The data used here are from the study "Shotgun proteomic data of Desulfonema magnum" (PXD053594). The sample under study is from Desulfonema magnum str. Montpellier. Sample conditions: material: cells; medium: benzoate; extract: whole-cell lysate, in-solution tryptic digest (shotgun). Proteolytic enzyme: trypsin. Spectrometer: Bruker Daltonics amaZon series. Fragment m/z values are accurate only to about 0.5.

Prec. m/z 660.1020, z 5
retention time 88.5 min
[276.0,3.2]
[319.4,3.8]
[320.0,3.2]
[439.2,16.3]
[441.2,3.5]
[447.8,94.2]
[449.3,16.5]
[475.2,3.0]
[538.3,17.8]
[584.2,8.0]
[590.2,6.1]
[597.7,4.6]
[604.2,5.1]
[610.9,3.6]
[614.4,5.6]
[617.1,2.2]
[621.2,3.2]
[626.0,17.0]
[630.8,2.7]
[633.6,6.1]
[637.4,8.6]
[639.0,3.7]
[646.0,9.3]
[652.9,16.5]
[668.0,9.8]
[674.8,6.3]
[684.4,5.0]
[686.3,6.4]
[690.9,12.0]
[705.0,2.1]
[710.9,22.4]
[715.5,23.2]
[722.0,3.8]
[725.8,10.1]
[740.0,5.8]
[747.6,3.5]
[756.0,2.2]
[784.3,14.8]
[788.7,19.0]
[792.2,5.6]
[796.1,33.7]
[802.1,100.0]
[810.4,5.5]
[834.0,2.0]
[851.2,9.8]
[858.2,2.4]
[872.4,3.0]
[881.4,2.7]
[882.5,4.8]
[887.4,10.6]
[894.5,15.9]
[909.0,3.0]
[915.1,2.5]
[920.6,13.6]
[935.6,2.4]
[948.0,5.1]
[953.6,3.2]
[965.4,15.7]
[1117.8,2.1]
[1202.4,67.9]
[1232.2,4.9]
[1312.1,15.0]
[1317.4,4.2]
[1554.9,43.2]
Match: DNENKDHMLHTDVHWGTDADAPC[Carbamidomethyl]VVYEK - 0.90
Modified residues: carbamidomethylation on C23 | Bond coverage: 8 of 27 | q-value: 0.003 | Protein: 6-oxocyclohex-1-ene-1-carbonyl-CoA hydratase (oah, A0A975BRH0) | Location: 9-36 | Order not fixed by the main ion series: D1-D12, V13-G16, T17-D20, P22-C23, E27-K28
Assigned peaks: y2 at 276.0; y5(2+) at 319.4; y3 at 439.2; y7(2+) at 447.8; y4 at 538.3; b5-17 at 584.2; y5 at 637.4; y12(2+) at 684.4; b12(2+) at 725.8; b21(3+) at 802.1; b23(3+) at 887.4; y7 at 894.5; b24(3+) at 920.6; y8 at 965.4; b21(2+) at 1202.4